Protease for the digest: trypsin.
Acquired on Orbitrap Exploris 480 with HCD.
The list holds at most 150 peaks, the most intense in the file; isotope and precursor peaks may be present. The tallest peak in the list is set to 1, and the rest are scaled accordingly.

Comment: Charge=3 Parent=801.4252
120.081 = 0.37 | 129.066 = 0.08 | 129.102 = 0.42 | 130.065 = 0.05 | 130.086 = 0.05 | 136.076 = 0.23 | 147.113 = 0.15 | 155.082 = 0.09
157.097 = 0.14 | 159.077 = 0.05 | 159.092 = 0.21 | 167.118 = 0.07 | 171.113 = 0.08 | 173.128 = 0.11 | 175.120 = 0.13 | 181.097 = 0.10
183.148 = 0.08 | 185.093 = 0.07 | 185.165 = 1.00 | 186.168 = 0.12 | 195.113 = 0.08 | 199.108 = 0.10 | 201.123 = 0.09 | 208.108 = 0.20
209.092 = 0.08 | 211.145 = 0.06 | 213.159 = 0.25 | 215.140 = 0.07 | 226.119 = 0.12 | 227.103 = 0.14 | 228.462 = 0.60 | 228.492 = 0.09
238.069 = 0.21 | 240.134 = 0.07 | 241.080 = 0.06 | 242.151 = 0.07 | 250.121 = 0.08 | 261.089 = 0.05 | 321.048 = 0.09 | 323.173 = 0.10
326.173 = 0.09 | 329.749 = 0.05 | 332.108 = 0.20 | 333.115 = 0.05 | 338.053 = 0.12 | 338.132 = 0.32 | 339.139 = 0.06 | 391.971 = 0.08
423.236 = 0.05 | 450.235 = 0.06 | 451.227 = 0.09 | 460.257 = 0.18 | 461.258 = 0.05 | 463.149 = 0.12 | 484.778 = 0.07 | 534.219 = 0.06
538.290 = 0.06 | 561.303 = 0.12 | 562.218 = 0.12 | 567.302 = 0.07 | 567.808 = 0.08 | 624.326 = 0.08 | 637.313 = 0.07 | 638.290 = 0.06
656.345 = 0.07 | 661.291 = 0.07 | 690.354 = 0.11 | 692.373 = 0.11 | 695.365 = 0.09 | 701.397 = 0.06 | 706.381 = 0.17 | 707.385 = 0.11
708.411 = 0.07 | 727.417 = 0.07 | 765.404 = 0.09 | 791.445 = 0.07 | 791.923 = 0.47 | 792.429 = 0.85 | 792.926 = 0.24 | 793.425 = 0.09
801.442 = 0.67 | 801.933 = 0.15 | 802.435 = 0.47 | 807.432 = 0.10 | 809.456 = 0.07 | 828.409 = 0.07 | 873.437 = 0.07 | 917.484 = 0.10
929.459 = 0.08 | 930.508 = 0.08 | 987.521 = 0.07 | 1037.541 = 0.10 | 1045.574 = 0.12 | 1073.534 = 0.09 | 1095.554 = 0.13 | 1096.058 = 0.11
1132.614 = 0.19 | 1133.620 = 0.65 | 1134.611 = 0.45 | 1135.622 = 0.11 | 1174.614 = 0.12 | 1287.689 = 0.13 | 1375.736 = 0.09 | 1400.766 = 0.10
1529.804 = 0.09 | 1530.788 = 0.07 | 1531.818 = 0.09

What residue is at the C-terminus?
Lysine, i.e. K.

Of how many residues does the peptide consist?
21 residues.

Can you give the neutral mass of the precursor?
Applying (m/z − 1.00728) × 3 yields 2401.254 Da.

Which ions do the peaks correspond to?
185.165 a2
129.102 y1-H2O
213.159 b2
332.108 int SDE
460.257 y4
147.113 y1
1287.689 y11
1095.554 y19^2+
561.303 y5
1174.614 y10
1045.574 y9
186.168 a2 iso1
463.149 int SDEM
690.354 y6
692.373 y12-NH3^2+
1096.058 y19^2+ iso1
1400.766 y12
917.484 y8
1529.804 y13
765.404 y13^2+
250.121 y2
873.437 b8
450.235 y8-H2O^2+
130.086 y1-NH3
461.258 y4 iso1

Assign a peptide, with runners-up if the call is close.
LVSDEMVVELIEKNLETPLCK
Estimated confidence: 99%

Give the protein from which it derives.
Adenylate kinase 2, mitochondrial (AK2, P54819), residues 73 to 93.

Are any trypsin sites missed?
n = 1; after K13.